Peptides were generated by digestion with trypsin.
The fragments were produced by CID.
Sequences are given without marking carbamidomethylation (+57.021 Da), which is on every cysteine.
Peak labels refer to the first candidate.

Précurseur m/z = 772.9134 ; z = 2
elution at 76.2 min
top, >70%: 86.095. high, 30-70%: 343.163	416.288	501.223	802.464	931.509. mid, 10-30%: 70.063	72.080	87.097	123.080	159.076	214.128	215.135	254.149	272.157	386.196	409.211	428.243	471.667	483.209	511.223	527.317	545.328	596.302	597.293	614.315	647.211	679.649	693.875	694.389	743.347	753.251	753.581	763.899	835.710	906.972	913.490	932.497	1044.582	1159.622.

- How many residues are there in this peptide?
  The peptide is 15 residues long.

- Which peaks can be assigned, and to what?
  y4 416.288; y5 +E 545.328; y8 +GTV 802.464; y9 +E 931.509; y10 +I 1044.582; y11 +D 1159.622; y13++ +LN 693.875; b2 +SA 159.076; b3 +L 272.157; b5 +ND 501.223; b6 +I 614.315; b7 +E 743.347; y5-H2O 527.317; y9-H2O 913.490; b3-H2O 254.149; b6-H2O 596.302; b6-NH3 597.293; precursor-H2O++ 763.899; int. LND 343.163; imm. V 72.080; imm. L/I 86.095; imm. L/I iso1 87.097

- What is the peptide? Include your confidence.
  SALNDIEGTVELGVK
Confidence: very high

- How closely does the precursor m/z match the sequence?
  Theoretical m/z 772.9120; mass error +1.9 ppm.